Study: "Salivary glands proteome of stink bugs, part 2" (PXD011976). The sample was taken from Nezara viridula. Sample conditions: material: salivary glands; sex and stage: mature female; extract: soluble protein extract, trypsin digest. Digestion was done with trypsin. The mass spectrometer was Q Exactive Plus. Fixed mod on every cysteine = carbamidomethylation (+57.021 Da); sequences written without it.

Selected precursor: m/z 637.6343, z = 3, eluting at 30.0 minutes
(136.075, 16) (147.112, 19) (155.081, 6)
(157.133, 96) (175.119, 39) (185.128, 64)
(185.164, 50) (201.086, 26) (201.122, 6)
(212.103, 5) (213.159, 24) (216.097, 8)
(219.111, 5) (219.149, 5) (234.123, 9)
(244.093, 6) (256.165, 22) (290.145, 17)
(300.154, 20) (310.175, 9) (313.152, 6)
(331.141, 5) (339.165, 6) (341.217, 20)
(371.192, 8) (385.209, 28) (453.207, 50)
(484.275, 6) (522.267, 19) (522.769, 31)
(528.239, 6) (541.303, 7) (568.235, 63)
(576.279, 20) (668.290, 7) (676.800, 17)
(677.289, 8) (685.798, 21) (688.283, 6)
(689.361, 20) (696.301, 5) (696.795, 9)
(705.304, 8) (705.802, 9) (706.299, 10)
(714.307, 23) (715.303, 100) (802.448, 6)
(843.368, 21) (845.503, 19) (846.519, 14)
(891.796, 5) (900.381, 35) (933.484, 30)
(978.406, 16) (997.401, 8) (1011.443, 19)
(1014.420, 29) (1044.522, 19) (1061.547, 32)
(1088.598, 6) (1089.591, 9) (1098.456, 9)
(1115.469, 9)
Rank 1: ALAEVGPGTTNGQFDYDR
Certainty: very high
Mods: none; Formula: C82H123N23O30; Calculated monoisotopic mass: 1909.8806 Da; Mass error: +0.2 ppm; Intensity explained: 63%; Cleavages seen: 14 of 17; Specificity: one end was not made by the enzyme
Fragment ions: 175.119 -> y1 +R, 290.145 -> y2 +D, 453.207 -> y3 +Y, 568.235 -> y4 +D, 715.303 -> y5 +F, 843.368 -> y6 +Q, 900.381 -> y7 +G, 1014.420 -> y8 +N, 1115.469 -> y9 +T, 685.798 -> y12++ +PGT, 714.307 -> y13++ +G, 185.128 -> b2 +AL, 256.165 -> b3 +A, 385.209 -> b4 +E, 484.275 -> b5 +V, 541.303 -> b6 +G, 997.401 -> y8-NH3, 1098.456 -> y9-NH3, 676.800 -> y12-H2O++, 677.289 -> y12-NH3++, 705.304 -> y13-H2O++, 705.802 -> y13-NH3++, 157.133 -> a2, 155.081 -> int. GP, 201.086 -> int. AE, 212.103 -> int. GPG, 216.097 -> int. TN, 300.154 -> int. AEV, 313.152 -> int. GPGT, 528.239 -> int. PGTTNG, 136.075 -> immonium Y, 706.299 -> y13-NH3++ M+1